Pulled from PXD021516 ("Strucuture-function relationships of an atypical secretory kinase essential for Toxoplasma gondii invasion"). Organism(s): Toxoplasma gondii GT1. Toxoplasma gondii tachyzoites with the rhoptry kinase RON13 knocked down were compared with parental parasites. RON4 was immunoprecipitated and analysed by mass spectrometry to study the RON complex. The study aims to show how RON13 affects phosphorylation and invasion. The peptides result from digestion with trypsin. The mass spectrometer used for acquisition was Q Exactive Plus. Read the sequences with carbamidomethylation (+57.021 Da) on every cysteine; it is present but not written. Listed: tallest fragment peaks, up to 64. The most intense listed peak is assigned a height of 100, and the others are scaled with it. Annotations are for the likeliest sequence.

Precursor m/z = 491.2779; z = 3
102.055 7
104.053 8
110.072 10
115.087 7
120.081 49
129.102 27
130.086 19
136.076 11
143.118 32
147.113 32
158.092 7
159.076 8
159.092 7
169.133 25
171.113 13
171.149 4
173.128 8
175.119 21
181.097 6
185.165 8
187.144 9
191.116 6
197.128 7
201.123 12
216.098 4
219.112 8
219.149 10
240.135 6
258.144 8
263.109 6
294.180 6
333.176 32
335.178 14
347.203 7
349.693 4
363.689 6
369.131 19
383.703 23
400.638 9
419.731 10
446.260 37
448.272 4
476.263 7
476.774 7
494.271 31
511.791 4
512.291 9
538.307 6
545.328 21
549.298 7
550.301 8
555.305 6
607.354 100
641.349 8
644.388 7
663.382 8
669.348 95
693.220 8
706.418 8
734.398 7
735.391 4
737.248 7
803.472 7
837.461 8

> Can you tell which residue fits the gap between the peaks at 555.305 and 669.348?
For a gap of 114.043, the match is asparagine (N), with residue mass 114.043.

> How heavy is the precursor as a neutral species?
It comes to 1470.812 Da, via (m/z − 1.00728) × 3.

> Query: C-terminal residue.
R (arginine).

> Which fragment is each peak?
* 175.119 = y1
* 347.203 = y3
* 494.271 = y4
* 607.354 = y5
* 706.418 = y6
* 803.472 = y7
* 555.305 = b5
* 669.348 = b6
* 335.178 = b6 2+
* 383.703 = b7 2+
* 158.092 = y1-NH3
* 476.263 = y4-H2O
* 641.349 = a6
* 169.133 = int. PV-CO
* 197.128 = int. PV
* 104.053 = immonium M
* 120.081 = immonium F

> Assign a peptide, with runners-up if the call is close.
MGRPLNPVLFTAR (almost certain, 99%)